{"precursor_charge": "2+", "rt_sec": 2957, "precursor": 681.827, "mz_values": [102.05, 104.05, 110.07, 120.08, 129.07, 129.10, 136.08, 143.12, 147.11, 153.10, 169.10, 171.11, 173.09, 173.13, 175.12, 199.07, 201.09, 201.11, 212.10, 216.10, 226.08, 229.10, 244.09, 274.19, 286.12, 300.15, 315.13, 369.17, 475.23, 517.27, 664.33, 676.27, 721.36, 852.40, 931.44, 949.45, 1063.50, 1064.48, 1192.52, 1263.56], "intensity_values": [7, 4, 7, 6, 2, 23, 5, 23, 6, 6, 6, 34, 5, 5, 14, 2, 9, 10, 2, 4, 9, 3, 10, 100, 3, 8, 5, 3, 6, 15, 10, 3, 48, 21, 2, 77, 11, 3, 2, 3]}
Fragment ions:
* 175.12 = y1
* 274.19 = y2
* 517.27 = y5
* 664.33 = y6
* 721.36 = y7
* 852.40 = y8
* 949.45 = y9
* 475.23 = y9^2
* 1063.50 = y10
* 1263.56 = y12
* 171.11 = b2
* 300.15 = b3
* 931.44 = y9-H2O
* 153.10 = b2-H2O
* 143.12 = a2
* 129.07 = int GA
* 173.09 = int AE-CO
* 201.09 = int AE
* 201.11 = int PM-CO
* 212.10 = int NP
* 216.10 = int EN-CO
* 226.08 = int EN-H2O
* 229.10 = int PM
* 244.09 = int EN
* 286.12 = int PMG
* 315.13 = int AEN
* 102.05 = Imm-E
* 104.05 = Imm-M
* 120.08 = Imm-F
Peptide: VAENPMGFGADVR
Conf.: 0.99
PTMs: none | Molecular formula: C58H91N17O19S | Calculated mass: 1361.6398 Da | Bonds covered: 10 of 12 | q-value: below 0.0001 | Residues the ladder does not order: G9-D11

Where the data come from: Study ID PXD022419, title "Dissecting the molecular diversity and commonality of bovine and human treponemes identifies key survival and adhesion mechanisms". Recorded for this sample: material: cell pellet. Enzymatic digestion was performed using trypsin. For these measurements the instrument was Q Exactive.